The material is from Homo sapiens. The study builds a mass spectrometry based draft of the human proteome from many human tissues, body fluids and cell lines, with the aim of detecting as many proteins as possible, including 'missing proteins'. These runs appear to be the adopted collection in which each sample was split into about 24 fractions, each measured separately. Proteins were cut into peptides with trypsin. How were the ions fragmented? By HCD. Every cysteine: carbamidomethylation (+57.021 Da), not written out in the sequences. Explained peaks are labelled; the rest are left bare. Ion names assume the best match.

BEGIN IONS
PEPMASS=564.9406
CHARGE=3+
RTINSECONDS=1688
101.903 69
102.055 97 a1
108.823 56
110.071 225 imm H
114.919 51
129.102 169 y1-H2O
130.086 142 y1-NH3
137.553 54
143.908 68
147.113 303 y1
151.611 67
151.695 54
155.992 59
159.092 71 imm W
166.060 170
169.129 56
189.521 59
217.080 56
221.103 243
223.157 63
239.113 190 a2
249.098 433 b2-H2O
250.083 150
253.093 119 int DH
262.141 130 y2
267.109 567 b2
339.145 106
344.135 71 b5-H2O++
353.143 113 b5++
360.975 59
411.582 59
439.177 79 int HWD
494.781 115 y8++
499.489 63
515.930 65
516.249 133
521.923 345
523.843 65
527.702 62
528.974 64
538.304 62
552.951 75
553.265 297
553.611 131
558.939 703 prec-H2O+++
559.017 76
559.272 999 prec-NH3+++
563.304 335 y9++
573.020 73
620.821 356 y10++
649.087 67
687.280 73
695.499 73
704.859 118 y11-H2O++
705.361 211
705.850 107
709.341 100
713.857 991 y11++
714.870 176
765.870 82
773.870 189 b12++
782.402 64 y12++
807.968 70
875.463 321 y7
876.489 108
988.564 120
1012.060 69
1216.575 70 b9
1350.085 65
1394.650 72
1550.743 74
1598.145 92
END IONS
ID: EHWDHLLERTNDK, 99%
Mods: none | Share of listed intensity explained: 60% | Protein: Spectrin alpha chain, erythrocytic 1 (SPTA1, P02549) | Position in protein: 1587-1599 | Precursor neutral mass: 1691.800 Da | Residues whose order the peaks leave open: L7-R9, T10-N11